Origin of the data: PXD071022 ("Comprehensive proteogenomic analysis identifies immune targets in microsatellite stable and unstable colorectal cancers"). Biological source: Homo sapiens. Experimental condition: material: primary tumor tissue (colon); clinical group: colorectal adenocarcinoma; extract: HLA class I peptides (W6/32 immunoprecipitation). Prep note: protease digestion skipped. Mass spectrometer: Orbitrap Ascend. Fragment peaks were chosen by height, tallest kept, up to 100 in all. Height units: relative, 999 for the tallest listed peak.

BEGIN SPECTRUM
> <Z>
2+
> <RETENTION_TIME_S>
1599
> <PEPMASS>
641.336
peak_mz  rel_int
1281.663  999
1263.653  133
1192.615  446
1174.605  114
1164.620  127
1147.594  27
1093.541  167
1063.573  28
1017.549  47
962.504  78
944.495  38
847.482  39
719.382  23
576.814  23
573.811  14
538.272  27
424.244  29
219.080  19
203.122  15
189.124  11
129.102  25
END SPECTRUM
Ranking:
- EARKAYKDMVA	secure
Bond coverage: 6 of 10
Source protein: Selenocysteine insertion sequence-binding protein 2-like (SECISBP2L, Q93073)
Residues: 813-823
Species: Homo sapiens
Residues whose order the peaks leave open: A2-Y6
Identified fragments: 189.124 y2, 576.814 y10^2, 719.382 b6, 847.482 b7, 424.244 b7^2, 962.504 b8, 1093.541 b9, 1192.615 b10, 1063.573 y9-H2O, 944.495 b8-H2O, 538.272 b9-H2O^2, 1174.605 b10-H2O, 1164.620 a10, 1281.663 precursor